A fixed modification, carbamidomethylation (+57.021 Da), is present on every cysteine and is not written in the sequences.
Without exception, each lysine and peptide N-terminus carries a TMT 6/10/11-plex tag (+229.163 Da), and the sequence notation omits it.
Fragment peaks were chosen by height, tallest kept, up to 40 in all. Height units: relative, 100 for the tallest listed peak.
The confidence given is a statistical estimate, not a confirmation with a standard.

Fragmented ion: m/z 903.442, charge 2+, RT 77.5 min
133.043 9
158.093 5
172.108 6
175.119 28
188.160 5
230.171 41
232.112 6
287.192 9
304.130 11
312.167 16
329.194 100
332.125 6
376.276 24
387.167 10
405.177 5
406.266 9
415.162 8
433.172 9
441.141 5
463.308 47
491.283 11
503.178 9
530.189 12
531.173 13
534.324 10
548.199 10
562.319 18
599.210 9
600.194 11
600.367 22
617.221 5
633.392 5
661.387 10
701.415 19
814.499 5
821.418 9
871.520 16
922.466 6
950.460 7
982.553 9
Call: GFGAVCEPSVEDPGR
Probability correct: 99%
Other candidates: none in contention
Modifications: only the fixed ones | Formula: C74[13C]4H121N20[15N]O26S | Theoretical neutral mass: 1804.8617 Da | Share of listed intensity explained: 51% | Bonds covered: 8 of 14 | Organism: Mus musculus | Observed mass: 1804.869 Da | Cleavage: one end was not made by the enzyme | Order not fixed by the main ion series: F2-G3, P8-D12, P13-G14
Ions assigned: immonium C(cam) = 133.043; y1-NH3 = 158.093; y1 = 175.119; intact tag = 230.171; b1 = 287.192; y3-NH3 = 312.167; y3 = 329.194; a2 = 406.266; b3 = 491.283; a4 = 534.324; b4 = 562.319; a5 = 633.392; b5 = 661.387; b6 = 821.418; a7 = 922.466; b7 = 950.460

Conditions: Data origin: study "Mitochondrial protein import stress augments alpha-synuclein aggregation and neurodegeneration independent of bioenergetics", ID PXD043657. Organism: Mus musculus. Recorded for this sample: material: spinal cord, Triton X-100 insoluble fraction; extract: 0.5% Triton X-100 insoluble fraction. Proteins were digested with trypsin. Spectrometer: Orbitrap Fusion Lumos.